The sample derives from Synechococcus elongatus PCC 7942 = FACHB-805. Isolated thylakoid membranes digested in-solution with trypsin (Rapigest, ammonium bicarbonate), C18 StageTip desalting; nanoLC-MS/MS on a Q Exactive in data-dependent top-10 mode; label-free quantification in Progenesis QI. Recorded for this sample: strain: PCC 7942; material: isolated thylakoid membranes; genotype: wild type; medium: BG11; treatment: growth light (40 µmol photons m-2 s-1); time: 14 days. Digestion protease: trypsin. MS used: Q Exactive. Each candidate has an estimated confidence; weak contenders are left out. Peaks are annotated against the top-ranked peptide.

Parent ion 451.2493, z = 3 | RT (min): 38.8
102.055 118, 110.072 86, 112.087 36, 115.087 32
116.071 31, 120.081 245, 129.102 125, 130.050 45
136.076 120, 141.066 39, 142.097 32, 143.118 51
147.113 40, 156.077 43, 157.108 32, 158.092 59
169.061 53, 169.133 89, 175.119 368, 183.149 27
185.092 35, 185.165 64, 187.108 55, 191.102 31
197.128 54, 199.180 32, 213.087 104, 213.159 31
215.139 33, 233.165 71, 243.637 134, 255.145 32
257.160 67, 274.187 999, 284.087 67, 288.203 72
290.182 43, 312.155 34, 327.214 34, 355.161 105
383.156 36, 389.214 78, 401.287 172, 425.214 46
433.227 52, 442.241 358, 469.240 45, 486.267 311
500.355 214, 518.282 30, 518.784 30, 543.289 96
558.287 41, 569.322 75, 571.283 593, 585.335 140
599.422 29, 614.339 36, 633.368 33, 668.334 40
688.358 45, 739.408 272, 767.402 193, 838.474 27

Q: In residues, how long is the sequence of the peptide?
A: 12 residues in total.

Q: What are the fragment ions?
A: Imm-E 102.06 | Imm-R-NH3 112.09 | y1-H2O 157.11 | y1-NH3 158.09 | int PV-CO 169.13 | y1 175.12 | int PD-CO 185.09 | int PV 197.13 | int PD 213.09 | y4 2+ 243.64 | y2-NH3 257.16 | y2 274.19 | int VPD 312.16 | b3 327.21 | y3 389.21 | b4-NH3 425.21 | b4 442.24 | y4-NH3 469.24 | y4 486.27 | a5 543.29 | b5 571.28 | y5 585.34 | b6 668.33 | a7 739.41 | b7 767.40

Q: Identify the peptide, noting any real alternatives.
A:
1. RGIDEPVVPDVR - confident, 99%